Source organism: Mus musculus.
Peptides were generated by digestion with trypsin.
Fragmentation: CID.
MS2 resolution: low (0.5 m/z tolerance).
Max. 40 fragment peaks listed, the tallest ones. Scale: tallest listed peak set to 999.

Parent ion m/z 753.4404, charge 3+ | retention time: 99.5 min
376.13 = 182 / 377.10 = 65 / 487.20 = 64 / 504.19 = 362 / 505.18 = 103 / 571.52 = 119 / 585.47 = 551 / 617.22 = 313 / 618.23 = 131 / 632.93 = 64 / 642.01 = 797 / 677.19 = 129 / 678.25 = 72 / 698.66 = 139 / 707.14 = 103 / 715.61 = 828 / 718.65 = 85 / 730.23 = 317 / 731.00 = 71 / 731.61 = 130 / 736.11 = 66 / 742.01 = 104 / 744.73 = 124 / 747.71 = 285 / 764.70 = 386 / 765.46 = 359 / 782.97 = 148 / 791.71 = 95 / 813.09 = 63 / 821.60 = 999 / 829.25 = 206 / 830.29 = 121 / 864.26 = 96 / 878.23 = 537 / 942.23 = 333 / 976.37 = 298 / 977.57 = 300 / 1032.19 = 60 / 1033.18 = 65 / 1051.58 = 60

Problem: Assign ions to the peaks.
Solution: y1+ 376.13, y2+ 504.19, y3+ 617.22, y4+ 730.23, y5+ 829.25, y6+ 976.37, y11++ 791.71, b1+ 377.10, b4+ 677.19, b8++ 585.47, b9++ 642.01, b10++ 715.61, b11++ 764.70, b12++ 821.60, b13++ 878.23, b14++ 942.23, y2-NH3+ 487.20, y2+ isotope 505.18, y3+ isotope 618.23, b4+ isotope 678.25, y5+ isotope 830.29

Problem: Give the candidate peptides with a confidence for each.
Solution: (tmt)-FNADQLNHLFVLIQK(tmt) (confidence 0.99)

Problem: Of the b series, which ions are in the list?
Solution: b1, b4, b8, b9, b10, b11, b12, b13 and b14.